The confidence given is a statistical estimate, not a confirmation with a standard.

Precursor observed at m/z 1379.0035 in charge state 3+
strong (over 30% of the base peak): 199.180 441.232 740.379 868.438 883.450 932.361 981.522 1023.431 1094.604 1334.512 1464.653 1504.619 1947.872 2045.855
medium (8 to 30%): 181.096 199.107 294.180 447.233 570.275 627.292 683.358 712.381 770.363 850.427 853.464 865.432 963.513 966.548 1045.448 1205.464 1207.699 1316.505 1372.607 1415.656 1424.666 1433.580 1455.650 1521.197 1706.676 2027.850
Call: IIPTLEEGLQLPSPTATSQLPLESDAVEC[+57.0215]LNY[+79.9663]QHYK, 85%; IIPTLEEGLQLPSPTATSQLPLESDAVEC[+57.0215]LNYQHY[+79.9663]K, 5%
The peaks do not settle the modification site.
Backbone bonds with an ion: 14 of 35 | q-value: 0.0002 | Protein: Heterogeneous nuclear ribonucleoprotein K (HNRNPK, P61978) | Position in protein: 104-139 | Precursor neutral mass: 4133.989 Da | Order taken from the database: I1-G8, P12-S13, P14-L20, P21-E23, S24-D25, N31-Q33, H34-K36
Ion assignments (best match): 2045.855 (y16), 1464.653 (y25++), 1023.431 (y16++), 441.232 (PTLE internal), 1504.619 (y11), 1094.604 (b10), 1334.512 (y9), 932.361 (y6), 199.180 (a2), 570.275 (PTLEE internal), 1706.676 (y13), 1316.505 (y9-H2O), 1205.464 (y8), 1455.650 (y25-H2O++), 853.464 (b8), 1372.607 (y23++), 181.096 (PT-H2O internal), 1433.580 (y10), 1207.699 (b11), 2027.850 (y16-H2O), 1521.197 (y26++), 199.107 (PT internal), 1045.448 (y7), 627.292 (PTLEEG internal), 447.233 (y3), 966.548 (b9)

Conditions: The sample analysed here came from Homo sapiens. Digestion enzyme: trypsin. Which instrument? Q Exactive Plus.